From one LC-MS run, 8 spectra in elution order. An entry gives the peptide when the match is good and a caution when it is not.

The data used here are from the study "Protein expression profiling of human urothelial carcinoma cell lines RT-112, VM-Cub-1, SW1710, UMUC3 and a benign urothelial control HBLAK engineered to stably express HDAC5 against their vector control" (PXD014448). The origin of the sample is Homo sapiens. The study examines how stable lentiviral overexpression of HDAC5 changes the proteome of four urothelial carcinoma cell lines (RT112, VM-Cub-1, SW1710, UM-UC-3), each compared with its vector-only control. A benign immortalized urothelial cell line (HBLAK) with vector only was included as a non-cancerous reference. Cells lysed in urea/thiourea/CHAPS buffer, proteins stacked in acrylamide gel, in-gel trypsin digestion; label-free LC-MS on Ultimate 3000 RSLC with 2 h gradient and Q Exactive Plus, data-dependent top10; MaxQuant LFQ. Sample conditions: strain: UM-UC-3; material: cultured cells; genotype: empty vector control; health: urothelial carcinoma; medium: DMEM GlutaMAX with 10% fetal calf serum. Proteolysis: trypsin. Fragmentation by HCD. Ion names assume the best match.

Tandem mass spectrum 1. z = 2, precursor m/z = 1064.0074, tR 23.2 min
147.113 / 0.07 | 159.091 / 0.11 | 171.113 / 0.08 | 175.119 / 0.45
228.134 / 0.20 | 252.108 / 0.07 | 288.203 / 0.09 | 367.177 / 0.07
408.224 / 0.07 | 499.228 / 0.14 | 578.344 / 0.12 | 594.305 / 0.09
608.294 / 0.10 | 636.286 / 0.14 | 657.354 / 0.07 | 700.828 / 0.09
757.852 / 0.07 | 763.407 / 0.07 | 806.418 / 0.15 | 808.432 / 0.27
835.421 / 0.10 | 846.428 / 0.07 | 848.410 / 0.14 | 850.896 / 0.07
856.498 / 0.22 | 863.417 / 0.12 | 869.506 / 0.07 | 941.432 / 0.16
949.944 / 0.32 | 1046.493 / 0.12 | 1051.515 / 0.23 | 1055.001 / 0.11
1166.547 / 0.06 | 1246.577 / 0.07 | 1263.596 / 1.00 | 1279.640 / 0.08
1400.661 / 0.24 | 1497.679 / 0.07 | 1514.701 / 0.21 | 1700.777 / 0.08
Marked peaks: 175.119 = y1+, 578.344 = y5+, 808.432 = y7+, 1051.515 = y9+, 1166.547 = y10+, 1263.596 = y11+, 1400.661 = y12+, 700.828 = y12++, 1514.701 = y13+, 757.852 = y13++, 1700.777 = y14+, 850.896 = y14++, 949.944 = y16++, 228.134 = b2+, 863.417 = b7+, 1246.577 = y11-NH3+, 1497.679 = y13-NH3+, 941.432 = y16-NH3++, 408.224 = b4-H2O+, 594.305 = b5-H2O+, 835.421 = a7+, 1055.001 = precursor-NH3++, 252.108 = int(NH), 499.228 = int(NPTW), 636.286 = int(PTWNH), 159.091 = imm(W)
Peptide candidates:
1. LNPTWNHPDQDTEAGFKR isolated at M+1	0.99
Formula: C93H136N28O30 | Backbone bonds with an ion: 10 of 17

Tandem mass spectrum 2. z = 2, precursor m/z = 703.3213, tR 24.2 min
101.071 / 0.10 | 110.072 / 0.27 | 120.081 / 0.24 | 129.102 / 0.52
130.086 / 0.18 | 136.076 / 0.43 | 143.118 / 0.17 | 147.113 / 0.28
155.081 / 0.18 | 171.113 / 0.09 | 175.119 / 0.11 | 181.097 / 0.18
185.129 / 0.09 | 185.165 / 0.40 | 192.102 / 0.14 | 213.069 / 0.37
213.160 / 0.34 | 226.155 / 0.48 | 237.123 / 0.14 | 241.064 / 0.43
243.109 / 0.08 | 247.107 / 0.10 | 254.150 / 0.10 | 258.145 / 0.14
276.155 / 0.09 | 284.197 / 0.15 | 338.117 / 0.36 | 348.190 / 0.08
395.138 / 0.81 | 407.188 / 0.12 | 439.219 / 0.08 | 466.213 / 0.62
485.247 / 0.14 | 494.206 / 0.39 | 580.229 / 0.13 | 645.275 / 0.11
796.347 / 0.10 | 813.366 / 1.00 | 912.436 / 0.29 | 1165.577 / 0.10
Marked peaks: 147.113 = y1+, 348.190 = y3+, 485.247 = y4+, 645.275 = y5+, 813.366 = y7+, 407.188 = y7++, 912.436 = y8+, 1165.577 = y11+, 241.064 = b2+, 338.117 = b3+, 395.138 = b4+, 494.206 = b5+, 129.102 = y1-H2O+, 130.086 = y1-NH3+, 796.347 = y7-NH3+, 213.069 = a2+, 466.213 = a5+, 155.081 = int(PG), 254.150 = int(PGV), 580.229 = int(PAC[+57.0215]HN), 110.072 = imm(H)
Peptide candidates:
1. C[+39.9949]PPGVVPAC[+57.0215]HNSK	0.75
2. another sequence or form	0.25

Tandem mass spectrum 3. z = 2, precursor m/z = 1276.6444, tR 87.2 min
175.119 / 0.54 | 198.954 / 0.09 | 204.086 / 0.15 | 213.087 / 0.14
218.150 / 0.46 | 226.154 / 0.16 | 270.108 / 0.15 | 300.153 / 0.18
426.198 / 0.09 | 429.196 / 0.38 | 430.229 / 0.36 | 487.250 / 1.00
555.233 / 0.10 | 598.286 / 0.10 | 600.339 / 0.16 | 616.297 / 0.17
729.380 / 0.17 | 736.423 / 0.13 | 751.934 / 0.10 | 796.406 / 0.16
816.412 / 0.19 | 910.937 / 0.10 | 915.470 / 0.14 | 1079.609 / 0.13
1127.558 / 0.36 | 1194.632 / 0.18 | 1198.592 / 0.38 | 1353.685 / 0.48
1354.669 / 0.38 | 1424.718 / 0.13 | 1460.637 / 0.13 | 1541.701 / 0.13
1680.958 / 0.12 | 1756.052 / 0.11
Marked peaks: 218.150 = y2+, 430.229 = y4+, 487.250 = y5+, 616.297 = y6+, 729.380 = y7+, 816.412 = y8+, 915.470 = y9+, 1127.558 = y11+, 1198.592 = y12+, 300.153 = b3+, 429.196 = b4+, 1353.685 = b13+, 1424.718 = b14+, 598.286 = y6-H2O+, 213.087 = int(PD), 226.154 = int(PK), 270.108 = int(GPD)
Peptide candidates:
1. ADIEISGPKVDIDAPDVSIEGPDAK isolated at M+1	0.90
Formula: C110H179N27O42 | Backbone bonds with an ion: 11 of 24

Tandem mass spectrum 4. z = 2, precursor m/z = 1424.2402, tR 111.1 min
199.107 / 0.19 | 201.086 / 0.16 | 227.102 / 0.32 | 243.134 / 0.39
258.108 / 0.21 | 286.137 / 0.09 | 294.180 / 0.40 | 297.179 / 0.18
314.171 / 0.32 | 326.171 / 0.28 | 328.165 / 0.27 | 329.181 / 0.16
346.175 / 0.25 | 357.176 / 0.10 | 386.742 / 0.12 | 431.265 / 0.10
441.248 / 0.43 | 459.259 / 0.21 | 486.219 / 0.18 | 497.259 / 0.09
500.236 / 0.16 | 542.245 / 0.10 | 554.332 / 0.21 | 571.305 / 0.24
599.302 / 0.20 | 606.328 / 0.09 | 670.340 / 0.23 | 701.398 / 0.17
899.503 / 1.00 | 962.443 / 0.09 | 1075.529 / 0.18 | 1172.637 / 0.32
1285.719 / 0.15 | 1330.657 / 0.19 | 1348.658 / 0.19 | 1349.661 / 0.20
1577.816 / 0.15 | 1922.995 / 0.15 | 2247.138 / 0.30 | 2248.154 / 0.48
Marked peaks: 294.180 = y2+, 441.248 = y3+, 554.332 = y4+, 701.398 = y5+, 899.503 = y7+, 1172.637 = y10+, 1285.719 = y11+, 1577.816 = y13+, 2247.138 = y19+, 243.134 = b2+, 314.171 = b3+, 500.236 = b5+, 599.302 = b6+, 571.305 = a6+, 199.107 = int(PT), 201.086 = int(EA), 227.102 = int(PE), 258.108 = int(AEG), 286.137 = int(EGV), 326.171 = int(VPE), 328.165 = int(PTF-H2O), 346.175 = int(PTF), 357.176 = int(AEGV), 459.259 = int(PTFL), 542.245 = int(PEVSE), 606.328 = int(PTFLF), 670.340 = int(PEVSEK), 2248.154 = y19+ 13C
Peptide candidates:
1. LEAEGVPEVSEKYEISSVPTFLFFK isolated at M+2	0.99
Formula: C134H201N27O41 | Backbone bonds with an ion: 12 of 24

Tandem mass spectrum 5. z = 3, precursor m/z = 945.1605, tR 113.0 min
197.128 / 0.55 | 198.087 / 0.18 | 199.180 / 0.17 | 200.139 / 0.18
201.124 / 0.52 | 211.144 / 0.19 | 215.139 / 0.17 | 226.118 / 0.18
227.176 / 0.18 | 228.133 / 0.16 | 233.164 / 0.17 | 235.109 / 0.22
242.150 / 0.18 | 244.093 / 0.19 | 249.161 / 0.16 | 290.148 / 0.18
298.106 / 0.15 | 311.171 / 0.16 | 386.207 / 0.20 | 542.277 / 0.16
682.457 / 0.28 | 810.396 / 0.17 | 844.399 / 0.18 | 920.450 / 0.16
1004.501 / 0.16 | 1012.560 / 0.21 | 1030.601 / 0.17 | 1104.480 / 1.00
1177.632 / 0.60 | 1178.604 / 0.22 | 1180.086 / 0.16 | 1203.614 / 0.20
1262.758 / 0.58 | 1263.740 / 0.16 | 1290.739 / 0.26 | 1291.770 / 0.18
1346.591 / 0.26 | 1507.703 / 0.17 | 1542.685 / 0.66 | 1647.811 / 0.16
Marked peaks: 1104.480 = y8+, 1346.591 = y10+, 1542.685 = y12+, 682.457 = b6+, 1030.601 = b9+, 1290.739 = b11+, 1180.086 = y19-H2O++, 1262.758 = a11+, 311.171 = int(PVN)
Peptide candidates:
1. RLVSLIFNSFLPVNQPEEVWC[+57.0215]ER isolated at M+1	0.60
2. another sequence or form	0.40

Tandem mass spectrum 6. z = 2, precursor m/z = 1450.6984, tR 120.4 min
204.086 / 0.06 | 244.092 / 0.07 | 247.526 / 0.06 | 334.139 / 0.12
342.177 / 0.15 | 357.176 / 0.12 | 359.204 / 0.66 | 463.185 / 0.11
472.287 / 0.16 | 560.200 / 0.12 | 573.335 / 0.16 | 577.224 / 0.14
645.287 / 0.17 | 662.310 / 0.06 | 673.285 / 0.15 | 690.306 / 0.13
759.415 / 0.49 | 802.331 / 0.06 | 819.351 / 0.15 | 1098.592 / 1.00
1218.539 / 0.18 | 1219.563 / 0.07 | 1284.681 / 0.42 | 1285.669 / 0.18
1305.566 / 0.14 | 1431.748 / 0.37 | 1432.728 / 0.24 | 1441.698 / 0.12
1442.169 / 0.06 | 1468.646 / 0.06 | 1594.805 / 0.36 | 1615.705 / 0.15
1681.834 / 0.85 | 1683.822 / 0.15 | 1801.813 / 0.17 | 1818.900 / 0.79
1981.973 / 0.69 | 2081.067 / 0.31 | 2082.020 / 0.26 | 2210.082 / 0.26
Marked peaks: 359.204 = y3+, 472.287 = y4+, 573.335 = y5+, 759.415 = y6+, 1098.592 = y9+, 1284.681 = y10+, 1431.748 = y11+, 1594.805 = y12+, 1681.834 = y13+, 1818.900 = y14+, 1981.973 = y15+, 2210.082 = y17+, 334.139 = b3+, 463.185 = b4+, 577.224 = b5+, 690.306 = b6+, 819.351 = b7+, 1218.539 = b10+, 1305.566 = b11+, 1468.646 = b12+, 1615.705 = b13+, 1801.813 = b14+, 342.177 = y3-NH3+, 560.200 = b5-NH3+, 673.285 = b6-NH3+, 802.331 = b7-NH3+, 662.310 = a6+, 1441.698 = precursor-NH3++, 244.092 = int(EN), 357.176 = int(ENI)
Peptide candidates:
1. FGEENIEVYHSYFWPLEWTIPSR isolated at M+1	0.99
Formula: C139H187N31O38 | Backbone bonds with an ion: 16 of 22

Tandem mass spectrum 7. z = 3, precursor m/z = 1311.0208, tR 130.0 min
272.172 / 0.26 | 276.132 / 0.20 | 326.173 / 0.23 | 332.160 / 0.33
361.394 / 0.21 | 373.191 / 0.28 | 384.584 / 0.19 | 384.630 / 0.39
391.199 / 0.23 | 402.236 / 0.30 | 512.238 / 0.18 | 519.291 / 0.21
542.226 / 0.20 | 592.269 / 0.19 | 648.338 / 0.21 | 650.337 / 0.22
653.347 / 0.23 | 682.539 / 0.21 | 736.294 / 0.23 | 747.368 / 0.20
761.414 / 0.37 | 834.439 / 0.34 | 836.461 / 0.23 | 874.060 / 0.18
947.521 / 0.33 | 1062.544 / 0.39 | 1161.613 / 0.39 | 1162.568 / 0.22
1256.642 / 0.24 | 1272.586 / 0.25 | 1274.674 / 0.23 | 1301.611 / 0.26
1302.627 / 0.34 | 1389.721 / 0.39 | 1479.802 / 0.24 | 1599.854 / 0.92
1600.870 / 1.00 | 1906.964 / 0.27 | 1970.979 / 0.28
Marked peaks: 519.291 = y5+, 648.338 = y6+, 834.439 = y8+, 947.521 = y9+, 1062.544 = y10+, 1161.613 = y11+, 1389.721 = y13+, 1599.854 = y15+, 391.199 = b3+, 373.191 = b3-H2O+, 653.347 = int(PIDLVD), 1600.870 = y15+ 13C
Peptide candidates:
1. YVQSQYGASVSAKPELPLFYTPIDLVDISVEMAGLK isolated at M+2	0.90
Formula: C181H282N40O55S | Backbone bonds with an ion: 9 of 35

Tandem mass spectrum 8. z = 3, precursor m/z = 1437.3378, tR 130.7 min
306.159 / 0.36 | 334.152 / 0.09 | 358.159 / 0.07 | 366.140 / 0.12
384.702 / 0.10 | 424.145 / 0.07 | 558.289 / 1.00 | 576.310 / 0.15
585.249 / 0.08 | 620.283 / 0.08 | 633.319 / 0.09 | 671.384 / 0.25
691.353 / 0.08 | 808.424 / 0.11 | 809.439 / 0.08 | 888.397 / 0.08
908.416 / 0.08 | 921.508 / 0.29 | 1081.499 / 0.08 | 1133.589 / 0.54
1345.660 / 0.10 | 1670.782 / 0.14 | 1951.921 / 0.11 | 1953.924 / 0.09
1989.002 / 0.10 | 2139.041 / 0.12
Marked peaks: 558.289 = y5+, 671.384 = y6+, 808.424 = y7+, 921.508 = y8+, 1133.589 = y10+, 1951.921 = y17+, 334.152 = b2+, 620.283 = b5+, 306.159 = a2+, 358.159 = int(IED), 576.310 = int(PDLHL)
Peptide candidates:
1. WFGTQYSIEDIENSWAELWNSNFELNPDLHLPAENK isolated at M+3	0.15
2. WFGTQYSIEDIEN[+0.9840]SWAELWNSNFELNPDLHLPAENK isolated at M+2	0.15
3. WFGTQYSIEDIENSWAELWNSNFELN[+0.9840]PDLHLPAENK isolated at M+2	0.10
4. WFGTQYSIEDIENSWAELWN[+0.9840]SNFELNPDLHLPAENK isolated at M+2	0.05
5. another sequence or form	0.55
A deamidated peptide is hard to tell from a heavier isotope of the unmodified one.